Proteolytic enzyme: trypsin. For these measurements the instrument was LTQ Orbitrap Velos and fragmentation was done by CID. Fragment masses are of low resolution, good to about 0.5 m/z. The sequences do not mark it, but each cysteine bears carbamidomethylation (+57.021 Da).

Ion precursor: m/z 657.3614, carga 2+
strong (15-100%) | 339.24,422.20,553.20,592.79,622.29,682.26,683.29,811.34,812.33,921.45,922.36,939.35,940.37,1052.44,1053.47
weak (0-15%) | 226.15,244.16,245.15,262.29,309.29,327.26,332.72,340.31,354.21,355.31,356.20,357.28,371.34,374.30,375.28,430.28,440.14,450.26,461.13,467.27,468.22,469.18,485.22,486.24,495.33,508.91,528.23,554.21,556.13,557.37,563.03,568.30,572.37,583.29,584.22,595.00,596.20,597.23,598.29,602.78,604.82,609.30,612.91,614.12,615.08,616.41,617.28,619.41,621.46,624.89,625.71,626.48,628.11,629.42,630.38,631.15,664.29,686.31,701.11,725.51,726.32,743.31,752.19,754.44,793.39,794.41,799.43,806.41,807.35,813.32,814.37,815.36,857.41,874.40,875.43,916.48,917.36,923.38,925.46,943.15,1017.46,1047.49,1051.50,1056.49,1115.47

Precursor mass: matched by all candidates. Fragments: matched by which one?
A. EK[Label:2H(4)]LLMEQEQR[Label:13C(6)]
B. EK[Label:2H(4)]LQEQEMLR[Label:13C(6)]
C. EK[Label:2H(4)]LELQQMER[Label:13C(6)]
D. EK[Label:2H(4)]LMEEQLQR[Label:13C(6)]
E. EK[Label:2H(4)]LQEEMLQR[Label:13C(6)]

Best fit: E

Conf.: 0.99
Matched peaks:
* 244.16 = b2-H2O
* 309.29 = y2
* 357.28 = b3-H2O
* 375.28 = b3
* 422.20 = y3
* 485.22 = b4-H2O
* 553.20 = y4
* 554.21 = y4 isotope
* 592.79 = y9++
* 664.29 = y5-H2O
* 682.26 = y5
* 683.29 = y5 isotope
* 743.31 = b6-H2O
* 793.39 = y6-H2O
* 794.41 = y6-H2O isotope
* 811.34 = y6
* 812.33 = y6 isotope
* 874.40 = b7-H2O
* 875.43 = b7-H2O isotope
* 921.45 = y7-H2O
* 922.36 = y7-NH3
* 923.38 = y7-NH3 isotope
* 939.35 = y7
* 940.37 = y7 isotope
* 1052.44 = y8
* 1053.47 = y8 isotope
* 1115.47 = b9-H2O